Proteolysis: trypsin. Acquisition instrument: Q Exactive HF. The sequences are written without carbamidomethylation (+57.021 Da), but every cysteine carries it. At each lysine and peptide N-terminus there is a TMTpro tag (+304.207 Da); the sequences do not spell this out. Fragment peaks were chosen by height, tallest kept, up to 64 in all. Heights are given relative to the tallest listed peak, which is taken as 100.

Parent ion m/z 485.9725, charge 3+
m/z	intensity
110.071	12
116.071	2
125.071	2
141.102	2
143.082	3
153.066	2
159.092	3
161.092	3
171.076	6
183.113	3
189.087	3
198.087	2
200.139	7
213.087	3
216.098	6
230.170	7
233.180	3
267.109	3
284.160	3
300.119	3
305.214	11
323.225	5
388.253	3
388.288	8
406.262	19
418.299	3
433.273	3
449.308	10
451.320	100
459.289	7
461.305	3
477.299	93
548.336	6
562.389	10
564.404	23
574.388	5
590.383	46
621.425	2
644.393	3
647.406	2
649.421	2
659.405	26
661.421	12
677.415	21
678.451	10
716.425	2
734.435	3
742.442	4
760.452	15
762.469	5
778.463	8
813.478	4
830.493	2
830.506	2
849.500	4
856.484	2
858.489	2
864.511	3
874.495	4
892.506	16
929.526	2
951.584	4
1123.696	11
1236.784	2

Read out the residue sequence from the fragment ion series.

For the precursor at m/z 485.9725 in charge state 3+, the neutral mass is 1454.896 Da.

With water plus a proton (19.018) as the starting point, the y ladder from the C-terminus reads:
y1 451.320: +432.302 = K(+304.21)
y2 564.404: +113.084 = L/I
y3 678.451: +114.047 = N
Last y ion to MH+: 777.45 = unidentified residues

b fragments, read from the N-terminus, starting with one proton (1.007):
b1 406.262: +405.255 = T with the terminal +304.21
b2 477.299: +71.037 = A
b3 590.383: +113.084 = L/I
b4 677.415: +87.032 = S
b5 778.463: +101.048 = T
b6 892.506: +114.043 = N
Mass difference, last b ion to MH+ minus H2O: 545.39 = tentatively K(+304.21) + L/I, order unknown

Assigned peptide TAISTNIK, theoretical mass 1454.895 Da. Telling L from I takes more than these masses.

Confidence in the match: very high
Fragment assignments:
- 161.09: internal ST-CO
- 171.08: internal ST-H2O
- 189.09: internal ST
- 198.09: internal TN-H2O
- 216.10: internal TN
- 305.21: intact tag
- 406.26: b(1)
- 449.31: a(2)
- 451.32: y(1)
- 459.29: b(2)-H2O
- 477.30: b(2)
- 562.39: a(3)
- 564.40: y(2)
- 590.38: b(3)
- 649.42: a(4)
- 659.41: b(4)-H2O
- 661.42: y(3)-NH3
- 677.42: b(4)
- 678.45: y(3)
- 760.45: b(5)-H2O
- 762.47: y(4)-NH3
- 778.46: b(5)
- 849.50: y(5)-NH3
- 864.51: a(6)
- 874.50: b(6)-H2O
- 892.51: b(6)